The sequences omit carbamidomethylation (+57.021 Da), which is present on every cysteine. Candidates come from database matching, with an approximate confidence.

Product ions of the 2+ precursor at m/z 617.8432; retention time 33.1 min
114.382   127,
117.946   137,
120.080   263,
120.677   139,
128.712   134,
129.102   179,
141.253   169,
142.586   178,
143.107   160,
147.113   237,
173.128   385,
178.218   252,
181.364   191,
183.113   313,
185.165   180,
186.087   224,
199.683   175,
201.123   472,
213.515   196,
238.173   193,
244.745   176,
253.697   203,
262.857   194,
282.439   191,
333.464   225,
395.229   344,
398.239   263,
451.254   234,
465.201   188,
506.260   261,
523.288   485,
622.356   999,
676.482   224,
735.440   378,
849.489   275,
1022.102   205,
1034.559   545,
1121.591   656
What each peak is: 120.080: immonium F, 129.102: y_1-H2O, 147.113: y_1, 173.128: a_2, 183.113: b_2-H2O, 186.087: AN internal, 201.123: b_2, 395.229: y_3, 506.260: y_4-NH3, 523.288: y_4, 622.356: y_5, 735.440: y_6, 849.489: y_7, 1034.559: y_9, 1121.591: y_10
Candidate: ISANNIVQTFK
Confidence: 0.99
PTMs: none | Theoretical neutral mass: 1233.6717 Da | Precursor error: +0.1 ppm | Matched intensity: 58% | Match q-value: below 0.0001 | Source protein: Secretion system C-terminal sorting domain-containing protein (Fjoh_2150, A5FHZ4) | Measured neutral mass: 1233.672 Da

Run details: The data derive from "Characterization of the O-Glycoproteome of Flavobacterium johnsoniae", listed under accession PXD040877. This one is from Flavobacterium johnsoniae UW101. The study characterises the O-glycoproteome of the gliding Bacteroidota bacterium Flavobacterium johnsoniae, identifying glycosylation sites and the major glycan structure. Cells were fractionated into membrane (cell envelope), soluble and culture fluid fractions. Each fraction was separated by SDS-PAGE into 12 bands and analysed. The sample: strain: UW101; extract: SDS-PAGE gel bands, trypsin digest. Proteolysis: trypsin. MS/MS acquired on Orbitrap Fusion Lumos.